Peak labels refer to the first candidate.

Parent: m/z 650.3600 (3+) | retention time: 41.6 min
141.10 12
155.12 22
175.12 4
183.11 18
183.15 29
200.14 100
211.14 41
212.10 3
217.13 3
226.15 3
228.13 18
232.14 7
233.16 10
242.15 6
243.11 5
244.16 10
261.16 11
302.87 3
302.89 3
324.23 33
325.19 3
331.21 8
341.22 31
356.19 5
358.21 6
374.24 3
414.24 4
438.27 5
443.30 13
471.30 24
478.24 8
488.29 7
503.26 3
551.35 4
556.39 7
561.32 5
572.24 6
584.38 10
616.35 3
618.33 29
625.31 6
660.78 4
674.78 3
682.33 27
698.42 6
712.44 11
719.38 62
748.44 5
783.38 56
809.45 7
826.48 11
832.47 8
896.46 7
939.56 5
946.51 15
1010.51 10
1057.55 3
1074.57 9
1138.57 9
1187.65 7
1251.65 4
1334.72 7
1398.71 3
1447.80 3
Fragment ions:
- y1, 175.12
- a2, 200.14
- b2, 228.13
- y2, 232.14
- int IPL, 324.23
- b3, 325.19
- y3, 331.21
- int LQN, 356.19
- int LLF, 374.24
- y4-CH4SO, 414.24
- b4, 438.27
- int PLLF, 471.30
- y4, 478.24
- int FLQN, 503.26
- b5, 551.35
- y5-CH4SO, 561.32
- int PLLFL, 584.38
- y6-CH4SO, 618.33
- y5, 625.31
- y6, 682.33
- b6, 698.42
- int PLLFLQ, 712.44
- y7-CH4SO, 719.38
- y7, 783.38
- y8-CH4SO, 832.47
- y8, 896.46
- b8, 939.56
- y9-CH4SO, 946.51
- y9, 1010.51
- y10-CH4SO, 1074.57
- y10, 1138.57
- y11-CH4SO, 1187.65
- y11, 1251.65
- y12-CH4SO, 1334.72
- y12, 1398.71
- y13-CH4SO, 1447.80
Proposed sequence: NIPLLFLQNITGFM(ox)VGR (99%)
Mods: oxidation on M14
Formula: C90H145N23O23S
Calculated mass: 1948.0604 Da
Share of listed intensity explained: 65%
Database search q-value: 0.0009
Protein: Methylcrotonoyl-CoA carboxylase beta chain, mitochondrial (Mccc2, Q3ULD5)
Protein positions: 395-411
Order not fixed by the main ion series: N1-I2

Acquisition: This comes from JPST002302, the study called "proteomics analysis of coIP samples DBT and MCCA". Sample: Mus musculus. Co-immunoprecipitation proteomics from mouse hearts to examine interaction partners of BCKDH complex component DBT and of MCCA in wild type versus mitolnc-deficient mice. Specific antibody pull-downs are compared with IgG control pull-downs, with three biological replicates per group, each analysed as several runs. Heart lysates in RIPA buffer immunoprecipitated with anti-DBT, anti-MCCA or IgG on protein G beads; tryptic peptides analysed label-free by nanoLC C18 on Q Exactive HF, positive ESI, data-dependent acquisition. The sample: treatment: anti-MCCA antibody pull-down. Digestion: trypsin. Fragmentation: HCD.